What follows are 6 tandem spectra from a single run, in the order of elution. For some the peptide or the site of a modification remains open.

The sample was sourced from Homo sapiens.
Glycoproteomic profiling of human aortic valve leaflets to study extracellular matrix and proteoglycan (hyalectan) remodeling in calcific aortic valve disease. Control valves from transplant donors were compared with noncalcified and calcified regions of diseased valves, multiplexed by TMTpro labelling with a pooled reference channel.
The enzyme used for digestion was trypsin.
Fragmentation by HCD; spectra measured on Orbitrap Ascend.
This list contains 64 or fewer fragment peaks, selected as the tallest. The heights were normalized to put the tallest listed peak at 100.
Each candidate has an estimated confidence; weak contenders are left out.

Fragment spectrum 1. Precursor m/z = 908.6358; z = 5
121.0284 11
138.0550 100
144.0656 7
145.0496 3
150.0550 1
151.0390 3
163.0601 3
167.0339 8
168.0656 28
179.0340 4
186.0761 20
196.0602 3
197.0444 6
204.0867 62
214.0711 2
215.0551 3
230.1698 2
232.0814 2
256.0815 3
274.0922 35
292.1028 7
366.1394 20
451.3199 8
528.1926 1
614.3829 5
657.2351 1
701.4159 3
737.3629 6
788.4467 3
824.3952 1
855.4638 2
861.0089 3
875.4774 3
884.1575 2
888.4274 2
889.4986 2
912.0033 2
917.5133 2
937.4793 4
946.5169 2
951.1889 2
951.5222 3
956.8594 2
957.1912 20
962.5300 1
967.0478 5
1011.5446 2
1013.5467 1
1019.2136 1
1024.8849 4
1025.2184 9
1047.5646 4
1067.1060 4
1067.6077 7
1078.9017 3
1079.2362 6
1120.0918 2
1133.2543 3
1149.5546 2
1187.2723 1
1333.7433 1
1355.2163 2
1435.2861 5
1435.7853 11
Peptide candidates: no reliable match

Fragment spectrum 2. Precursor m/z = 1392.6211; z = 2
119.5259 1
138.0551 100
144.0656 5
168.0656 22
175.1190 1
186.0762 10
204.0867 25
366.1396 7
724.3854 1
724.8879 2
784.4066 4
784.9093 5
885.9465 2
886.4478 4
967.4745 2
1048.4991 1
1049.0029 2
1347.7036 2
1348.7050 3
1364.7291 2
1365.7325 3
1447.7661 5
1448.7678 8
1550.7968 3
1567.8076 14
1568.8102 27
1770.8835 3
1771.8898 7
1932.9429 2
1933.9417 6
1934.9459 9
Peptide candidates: no reliable match

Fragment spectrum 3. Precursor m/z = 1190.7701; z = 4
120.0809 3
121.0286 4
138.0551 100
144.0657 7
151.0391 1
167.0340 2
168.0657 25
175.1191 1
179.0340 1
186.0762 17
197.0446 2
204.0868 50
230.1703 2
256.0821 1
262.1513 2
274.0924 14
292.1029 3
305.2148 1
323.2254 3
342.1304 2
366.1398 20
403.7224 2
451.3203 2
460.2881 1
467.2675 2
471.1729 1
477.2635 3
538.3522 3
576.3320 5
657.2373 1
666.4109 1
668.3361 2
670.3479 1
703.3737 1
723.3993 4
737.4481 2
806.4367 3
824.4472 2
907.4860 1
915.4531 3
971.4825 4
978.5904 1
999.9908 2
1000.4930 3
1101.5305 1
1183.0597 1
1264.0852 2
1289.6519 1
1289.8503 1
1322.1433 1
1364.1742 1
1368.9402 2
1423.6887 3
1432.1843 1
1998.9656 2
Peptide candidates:
1) (+304.21)-GLTFQQN(+2116.76)ASSMC(+57.02)VPDQDTAIR: 0.90
Mass error: +4.1 ppm
Explained intensity: 77%
Backbone bonds with an ion: 4 of 20
Explained peaks: F immonium at 120.0809; HexNAc fragment oxonium at 138.0551; HexNAc fragment oxonium at 144.0657; HexNAc-2H2O oxonium at 168.0657; y1 at 175.1191; HexNAc-H2O oxonium at 186.0762; HexNAc oxonium at 204.0868; NeuAc-H2O oxonium at 274.0924; NeuAc oxonium at 292.1029; whole tag at 305.2148; HexHexNAc oxonium at 366.1398; y4 at 460.2881; HexHexNAcNeuAc oxonium at 657.2373; y6 at 703.3737; y8 at 915.4531; Y0++ at 1322.1433; Y1++ at 1423.6887

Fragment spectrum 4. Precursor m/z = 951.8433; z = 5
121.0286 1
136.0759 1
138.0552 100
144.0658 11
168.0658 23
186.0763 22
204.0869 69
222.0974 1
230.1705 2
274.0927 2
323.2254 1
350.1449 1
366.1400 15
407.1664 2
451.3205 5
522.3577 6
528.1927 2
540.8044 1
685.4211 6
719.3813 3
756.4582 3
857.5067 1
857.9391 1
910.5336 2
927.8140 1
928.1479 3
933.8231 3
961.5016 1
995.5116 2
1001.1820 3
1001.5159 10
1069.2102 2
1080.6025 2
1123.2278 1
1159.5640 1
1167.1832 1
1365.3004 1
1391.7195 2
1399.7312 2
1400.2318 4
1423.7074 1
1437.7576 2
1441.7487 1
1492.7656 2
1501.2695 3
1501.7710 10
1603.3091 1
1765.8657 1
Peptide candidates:
1) (+304.21)-YELRVDLEDFENNTAYAK(+304.21), glycosylated (about 1956 Da of glycan, composition uncertain), taking the precursor as the M+1 isotope peak: 0.90
Explained peaks: Y immonium at 136.0759; HexNAc fragment oxonium at 138.0552; HexNAc fragment oxonium at 144.0658; HexNAc-2H2O oxonium at 168.0658; HexNAc-H2O oxonium at 186.0763; HexNAc oxonium at 204.0869; HexHexNAc oxonium at 366.1400; y1 at 451.3205; y2 at 522.3577; Hex2HexNAc oxonium at 528.1927; b6++ at 540.8044; y3 at 685.4211; b9++ at 719.3813; y4 at 756.4582; y5 at 857.5067; Y1+++ at 1001.1820; Y1+++ M+1 at 1001.5159; b6 at 1080.6025; Y0++ at 1399.7312; Y0++ M+1 at 1400.2318; b9 at 1437.7576; Y1++ at 1501.2695; Y1++ M+1 at 1501.7710

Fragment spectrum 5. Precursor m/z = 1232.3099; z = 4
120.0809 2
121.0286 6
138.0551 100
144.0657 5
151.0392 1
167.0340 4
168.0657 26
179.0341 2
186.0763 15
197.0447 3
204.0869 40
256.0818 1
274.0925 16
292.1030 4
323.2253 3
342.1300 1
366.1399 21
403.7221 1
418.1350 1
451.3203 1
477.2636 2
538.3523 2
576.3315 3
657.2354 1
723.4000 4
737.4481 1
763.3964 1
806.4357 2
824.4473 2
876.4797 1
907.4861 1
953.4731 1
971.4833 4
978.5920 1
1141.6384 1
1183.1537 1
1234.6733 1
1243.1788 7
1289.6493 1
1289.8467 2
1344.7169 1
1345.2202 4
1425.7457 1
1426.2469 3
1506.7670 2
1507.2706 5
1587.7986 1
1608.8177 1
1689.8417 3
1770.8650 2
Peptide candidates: no peptide assigned

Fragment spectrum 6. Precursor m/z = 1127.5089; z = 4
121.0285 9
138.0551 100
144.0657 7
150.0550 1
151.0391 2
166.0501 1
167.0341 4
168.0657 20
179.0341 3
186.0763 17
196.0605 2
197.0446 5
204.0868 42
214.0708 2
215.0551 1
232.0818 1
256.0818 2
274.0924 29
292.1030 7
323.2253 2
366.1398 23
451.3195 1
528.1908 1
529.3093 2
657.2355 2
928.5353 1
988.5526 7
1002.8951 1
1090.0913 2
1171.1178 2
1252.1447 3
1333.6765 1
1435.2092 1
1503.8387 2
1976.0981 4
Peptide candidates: no peptide assigned